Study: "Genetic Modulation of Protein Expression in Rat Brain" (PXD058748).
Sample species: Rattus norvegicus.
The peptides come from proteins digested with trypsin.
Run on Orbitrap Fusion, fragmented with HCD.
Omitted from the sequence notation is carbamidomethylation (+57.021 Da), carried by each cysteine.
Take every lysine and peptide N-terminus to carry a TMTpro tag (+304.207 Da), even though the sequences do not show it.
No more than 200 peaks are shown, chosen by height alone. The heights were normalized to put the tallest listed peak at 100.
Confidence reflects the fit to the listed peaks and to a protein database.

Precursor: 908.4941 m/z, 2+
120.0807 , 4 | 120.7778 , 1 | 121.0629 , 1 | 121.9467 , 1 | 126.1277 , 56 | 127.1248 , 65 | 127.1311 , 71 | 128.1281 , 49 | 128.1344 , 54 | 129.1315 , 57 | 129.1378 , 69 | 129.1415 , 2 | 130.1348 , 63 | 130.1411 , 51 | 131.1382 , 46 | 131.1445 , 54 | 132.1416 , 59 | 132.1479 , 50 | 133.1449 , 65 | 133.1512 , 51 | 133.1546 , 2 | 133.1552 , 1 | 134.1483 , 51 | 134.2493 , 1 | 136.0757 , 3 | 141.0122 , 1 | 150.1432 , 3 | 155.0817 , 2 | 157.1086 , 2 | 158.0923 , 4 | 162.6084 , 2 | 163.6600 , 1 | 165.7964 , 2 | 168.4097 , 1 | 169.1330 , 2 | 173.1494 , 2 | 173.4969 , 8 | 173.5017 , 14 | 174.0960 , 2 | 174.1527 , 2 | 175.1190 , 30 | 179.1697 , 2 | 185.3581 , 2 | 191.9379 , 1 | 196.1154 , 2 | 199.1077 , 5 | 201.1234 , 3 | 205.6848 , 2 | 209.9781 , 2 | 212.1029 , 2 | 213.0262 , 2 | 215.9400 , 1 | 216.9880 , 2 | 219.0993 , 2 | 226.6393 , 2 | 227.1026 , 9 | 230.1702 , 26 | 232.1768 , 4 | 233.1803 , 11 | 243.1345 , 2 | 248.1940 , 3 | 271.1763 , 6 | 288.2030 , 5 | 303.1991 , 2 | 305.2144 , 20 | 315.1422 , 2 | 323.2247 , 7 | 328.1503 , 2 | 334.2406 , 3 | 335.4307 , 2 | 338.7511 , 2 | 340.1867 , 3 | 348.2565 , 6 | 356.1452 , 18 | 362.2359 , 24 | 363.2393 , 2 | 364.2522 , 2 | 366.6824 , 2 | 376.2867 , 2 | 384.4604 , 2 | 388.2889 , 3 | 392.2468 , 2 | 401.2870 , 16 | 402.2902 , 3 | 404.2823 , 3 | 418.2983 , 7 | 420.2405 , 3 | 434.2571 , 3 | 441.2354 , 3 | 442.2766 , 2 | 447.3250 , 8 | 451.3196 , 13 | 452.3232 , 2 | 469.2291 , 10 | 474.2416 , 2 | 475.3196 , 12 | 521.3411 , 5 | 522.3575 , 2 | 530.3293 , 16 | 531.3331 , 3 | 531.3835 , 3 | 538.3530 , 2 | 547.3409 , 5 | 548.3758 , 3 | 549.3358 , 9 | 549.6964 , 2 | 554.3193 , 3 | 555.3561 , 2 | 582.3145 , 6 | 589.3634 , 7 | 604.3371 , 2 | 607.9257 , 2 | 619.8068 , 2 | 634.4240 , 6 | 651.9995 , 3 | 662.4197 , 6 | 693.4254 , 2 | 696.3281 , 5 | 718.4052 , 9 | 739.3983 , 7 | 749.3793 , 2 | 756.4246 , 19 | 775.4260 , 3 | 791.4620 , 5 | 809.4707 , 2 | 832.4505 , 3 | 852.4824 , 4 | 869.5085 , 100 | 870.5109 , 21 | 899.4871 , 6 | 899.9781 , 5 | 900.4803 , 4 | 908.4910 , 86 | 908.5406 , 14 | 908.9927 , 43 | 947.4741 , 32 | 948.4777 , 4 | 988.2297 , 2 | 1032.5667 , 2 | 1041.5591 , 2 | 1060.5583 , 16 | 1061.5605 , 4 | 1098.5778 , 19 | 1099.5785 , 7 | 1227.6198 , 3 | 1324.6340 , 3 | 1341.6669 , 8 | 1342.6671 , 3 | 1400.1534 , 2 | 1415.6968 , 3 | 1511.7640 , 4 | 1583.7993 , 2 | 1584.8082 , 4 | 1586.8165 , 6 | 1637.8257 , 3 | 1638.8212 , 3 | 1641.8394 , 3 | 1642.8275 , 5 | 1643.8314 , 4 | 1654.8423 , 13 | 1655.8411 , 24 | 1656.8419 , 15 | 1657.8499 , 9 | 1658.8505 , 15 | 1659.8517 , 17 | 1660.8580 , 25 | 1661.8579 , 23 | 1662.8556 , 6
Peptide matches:
1) GINEGGDLPEELLR 0.99
Molecular formula: C72[13C]7H131N19[15N]2O27
Theoretical neutral mass: 1814.9699 Da
Explained intensity: 77%
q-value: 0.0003
From protein: Cytohesin-3 (Cyth3, P97696)
Position in protein: 224-237
Observed mass: 1814.974 Da
Order not shown by the fragments: P9-E10
Marked peaks: y1 175.1190, y2 288.2030, y3 401.2870, y4 530.3293, y6 756.4246, y7 869.5085, y9 1041.5591, y10 1098.5778, y11 1227.6198, y12 1341.6669, b1 362.2359, b2 475.3196, b3 589.3634, b4 718.4052, b5 775.4260, b6 832.4505, b7 947.4741, b8 1060.5583, b11 1415.6968, y1-H2O 157.1086, y1-NH3 158.0923, y2-NH3 271.1763, y6-NH3 739.3983, y7-NH3 852.4824, y12-NH3 1324.6340, b12-NH3 1511.7640, a1 334.2406, a2 447.3250, a8 1032.5667, p-H2O++ 899.4871, p++ 908.4910, int(PE-CO) 199.1077, int(PE) 227.1026, int(EL) 243.1345, int(LPE) 340.1867, int(PEE) 356.1452, int(LPEE) 469.2291, int(PEELL) 582.3145, whole tag 305.2144, reporter ion 126.1277, reporter ion 127.1248, reporter ion 127.1311, reporter ion 128.1281, reporter ion 128.1344, reporter ion 129.1315, reporter ion 129.1378, reporter ion 129.1415, reporter ion 130.1348, reporter ion 130.1411, reporter ion 131.1382, reporter ion 131.1445, reporter ion 132.1416, reporter ion 132.1479, reporter ion 133.1449, reporter ion 133.1512, reporter ion 133.1546, reporter ion 133.1552, reporter ion 134.1483, b1 isotope 363.2393, y3 isotope 402.2902, y4 isotope 531.3331, y7 isotope 870.5109, p++ isotope 908.9927, b7 isotope 948.4777, b8 isotope 1061.5605, y10 isotope 1099.5785, y12 isotope 1342.6671